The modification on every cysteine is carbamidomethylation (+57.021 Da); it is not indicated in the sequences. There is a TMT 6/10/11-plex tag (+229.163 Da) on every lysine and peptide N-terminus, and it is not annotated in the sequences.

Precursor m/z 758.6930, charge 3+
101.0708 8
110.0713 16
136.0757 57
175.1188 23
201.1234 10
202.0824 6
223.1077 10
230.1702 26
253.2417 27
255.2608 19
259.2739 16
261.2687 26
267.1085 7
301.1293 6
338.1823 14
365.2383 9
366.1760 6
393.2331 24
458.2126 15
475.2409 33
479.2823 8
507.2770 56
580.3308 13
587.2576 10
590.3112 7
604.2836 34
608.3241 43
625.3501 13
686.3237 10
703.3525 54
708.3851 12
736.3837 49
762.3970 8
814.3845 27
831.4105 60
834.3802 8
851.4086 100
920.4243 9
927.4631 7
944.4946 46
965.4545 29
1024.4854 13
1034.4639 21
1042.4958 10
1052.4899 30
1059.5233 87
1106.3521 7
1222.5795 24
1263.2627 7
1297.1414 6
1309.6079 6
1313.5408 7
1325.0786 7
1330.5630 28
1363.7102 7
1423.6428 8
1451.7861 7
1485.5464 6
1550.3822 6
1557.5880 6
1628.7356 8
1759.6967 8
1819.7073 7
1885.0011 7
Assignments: 175.12 y1, 338.18 y2, 475.24 y3, 604.28 y4, 703.35 y5, 831.41 y6, 944.49 y7, 1059.52 y8, 1222.58 y9, 1309.61 y10, 393.23 b1, 507.28 b2, 608.32 b3, 736.38 b4, 851.41 b5, 965.45 b6, 1052.49 b7, 1330.56 b9, 458.21 y3-NH3, 587.26 y4-NH3, 686.32 y5-NH3, 814.38 y6-NH3, 927.46 y7-NH3, 1042.50 y8-NH3, 590.31 b3-H2O, 834.38 b5-NH3, 1313.54 b9-NH3, 365.24 a1, 479.28 a2, 580.33 a3, 708.39 a4, 1024.49 a7, 202.08 int NS, 267.11 int EH, 301.13 int HY, 366.18 int VEH, 101.07 Q immonium, 110.07 H immonium, 136.08 Y immonium, 230.17 cleaved tag
Proposed peptides: {"YNTQDNSYDLQVEHYR": "99%"}
PTMs: only the fixed ones; Monoisotopic mass: 2273.0552 Da; Matched intensity: 80%; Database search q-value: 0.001; Protein's organism: Mytilus galloprovincialis; Residues the ladder does not order: none

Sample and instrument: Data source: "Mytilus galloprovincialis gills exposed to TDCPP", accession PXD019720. Source organism: Mytilus galloprovincialis. The sample: run type: fraction series; material: gills; mixed conditions: control, solvent control (acetone) and TDCPP 10 µg/L at 7 and 28 days; extract: high pH reversed-phase peptide fraction; fraction: fraction 2. Proteins were proteolysed with trypsin. The instrument used was LTQ Orbitrap Elite.